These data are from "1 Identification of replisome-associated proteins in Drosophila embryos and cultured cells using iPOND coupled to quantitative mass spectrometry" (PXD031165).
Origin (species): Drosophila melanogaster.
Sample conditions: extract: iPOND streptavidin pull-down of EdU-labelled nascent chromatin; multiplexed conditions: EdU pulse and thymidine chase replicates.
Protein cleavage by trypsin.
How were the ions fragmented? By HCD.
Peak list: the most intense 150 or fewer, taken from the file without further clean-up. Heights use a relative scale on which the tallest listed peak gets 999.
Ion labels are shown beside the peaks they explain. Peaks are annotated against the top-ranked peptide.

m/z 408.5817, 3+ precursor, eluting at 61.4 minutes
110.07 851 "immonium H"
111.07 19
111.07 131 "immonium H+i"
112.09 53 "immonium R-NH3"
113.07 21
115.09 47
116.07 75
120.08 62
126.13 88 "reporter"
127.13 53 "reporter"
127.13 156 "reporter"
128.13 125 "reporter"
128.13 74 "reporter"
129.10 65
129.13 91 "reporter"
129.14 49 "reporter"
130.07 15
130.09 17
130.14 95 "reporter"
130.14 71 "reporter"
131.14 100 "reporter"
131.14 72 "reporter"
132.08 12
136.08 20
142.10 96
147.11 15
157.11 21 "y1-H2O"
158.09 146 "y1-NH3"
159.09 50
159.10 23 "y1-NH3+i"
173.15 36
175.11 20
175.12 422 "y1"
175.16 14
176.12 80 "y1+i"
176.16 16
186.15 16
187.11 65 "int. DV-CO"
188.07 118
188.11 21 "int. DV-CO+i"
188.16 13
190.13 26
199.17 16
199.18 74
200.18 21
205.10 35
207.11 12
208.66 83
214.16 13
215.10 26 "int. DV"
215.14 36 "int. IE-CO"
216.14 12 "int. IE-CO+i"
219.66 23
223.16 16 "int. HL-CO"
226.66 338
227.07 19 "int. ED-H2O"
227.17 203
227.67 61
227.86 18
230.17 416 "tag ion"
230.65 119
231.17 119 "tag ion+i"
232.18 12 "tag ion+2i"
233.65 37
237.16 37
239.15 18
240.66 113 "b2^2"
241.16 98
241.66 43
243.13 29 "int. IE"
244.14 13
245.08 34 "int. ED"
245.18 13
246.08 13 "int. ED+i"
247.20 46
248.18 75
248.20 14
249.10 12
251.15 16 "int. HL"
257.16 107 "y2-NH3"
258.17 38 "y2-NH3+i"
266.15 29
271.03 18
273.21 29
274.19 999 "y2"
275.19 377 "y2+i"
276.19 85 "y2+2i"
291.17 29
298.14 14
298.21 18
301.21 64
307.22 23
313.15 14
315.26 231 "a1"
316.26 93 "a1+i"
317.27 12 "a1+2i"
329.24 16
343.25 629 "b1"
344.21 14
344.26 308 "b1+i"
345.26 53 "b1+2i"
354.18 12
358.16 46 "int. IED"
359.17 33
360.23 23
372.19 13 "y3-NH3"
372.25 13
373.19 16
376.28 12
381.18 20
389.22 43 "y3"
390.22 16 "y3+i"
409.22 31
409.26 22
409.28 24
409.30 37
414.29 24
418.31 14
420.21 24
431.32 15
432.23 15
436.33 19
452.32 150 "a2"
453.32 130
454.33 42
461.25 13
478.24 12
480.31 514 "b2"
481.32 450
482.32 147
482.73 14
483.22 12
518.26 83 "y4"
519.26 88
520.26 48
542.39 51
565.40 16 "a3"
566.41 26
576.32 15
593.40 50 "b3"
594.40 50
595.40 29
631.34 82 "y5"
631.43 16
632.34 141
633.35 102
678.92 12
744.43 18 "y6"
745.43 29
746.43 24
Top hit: [TMT6plex]-LHLIEDVR
Posterior probability: 99%
Monoisotopic mass: 1222.7237 Da | Mass error: -0.3 ppm | Share of listed intensity explained: 64% | Bond coverage: 7 of 7 | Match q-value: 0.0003 | From protein: Presequence protease, mitochondrial (CG3107, Q9V9E3) | Measured neutral mass: 1222.723 Da | Order taken from the database: none